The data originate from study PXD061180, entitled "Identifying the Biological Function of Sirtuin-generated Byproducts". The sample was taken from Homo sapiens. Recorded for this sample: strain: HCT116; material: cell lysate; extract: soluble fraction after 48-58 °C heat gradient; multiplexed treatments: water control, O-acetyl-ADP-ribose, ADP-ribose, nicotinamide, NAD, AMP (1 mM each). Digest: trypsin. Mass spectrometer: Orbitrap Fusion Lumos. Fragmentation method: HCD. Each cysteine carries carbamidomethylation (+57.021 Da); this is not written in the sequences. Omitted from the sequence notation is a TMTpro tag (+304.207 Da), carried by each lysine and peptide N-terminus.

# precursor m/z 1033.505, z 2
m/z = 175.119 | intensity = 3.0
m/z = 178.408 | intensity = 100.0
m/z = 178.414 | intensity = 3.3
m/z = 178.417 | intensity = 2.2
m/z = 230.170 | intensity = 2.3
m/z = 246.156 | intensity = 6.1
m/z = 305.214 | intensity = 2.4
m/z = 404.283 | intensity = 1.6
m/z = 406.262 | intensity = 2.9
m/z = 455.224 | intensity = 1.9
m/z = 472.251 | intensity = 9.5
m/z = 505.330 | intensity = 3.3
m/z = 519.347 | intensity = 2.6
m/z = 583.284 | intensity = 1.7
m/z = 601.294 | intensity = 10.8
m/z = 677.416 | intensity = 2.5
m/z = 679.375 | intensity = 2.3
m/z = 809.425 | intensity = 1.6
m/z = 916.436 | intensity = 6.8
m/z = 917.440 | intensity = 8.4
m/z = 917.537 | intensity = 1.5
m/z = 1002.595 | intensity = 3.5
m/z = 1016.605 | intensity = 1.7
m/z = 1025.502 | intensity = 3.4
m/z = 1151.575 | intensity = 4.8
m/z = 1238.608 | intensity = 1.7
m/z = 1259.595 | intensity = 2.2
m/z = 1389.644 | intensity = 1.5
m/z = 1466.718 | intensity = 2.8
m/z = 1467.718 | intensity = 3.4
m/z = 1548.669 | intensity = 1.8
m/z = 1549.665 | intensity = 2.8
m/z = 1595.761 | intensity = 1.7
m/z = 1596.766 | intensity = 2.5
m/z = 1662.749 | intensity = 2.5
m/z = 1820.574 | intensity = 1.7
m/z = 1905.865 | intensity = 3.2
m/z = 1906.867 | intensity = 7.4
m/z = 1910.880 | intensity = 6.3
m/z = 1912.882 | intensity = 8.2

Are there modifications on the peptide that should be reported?
None.

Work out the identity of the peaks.
175.119 is y1 +R, 246.156 is y2 +A, 472.251 is y4 +PE, 601.294 is y5 +E, 916.436 is y8 +SLD, 406.262 is b1 +T, 519.347 is b2 +L, 679.375 is b3 +C, 455.224 is y4-NH3, 583.284 is y5-H2O, 305.214 is whole tag

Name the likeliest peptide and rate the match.
  TLCENLDSLDEPEAR (99%)

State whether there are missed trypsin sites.
No site was missed.

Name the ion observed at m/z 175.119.
The ion at m/z 175.119 is y1, corresponding to the last residue (R), charge 1+.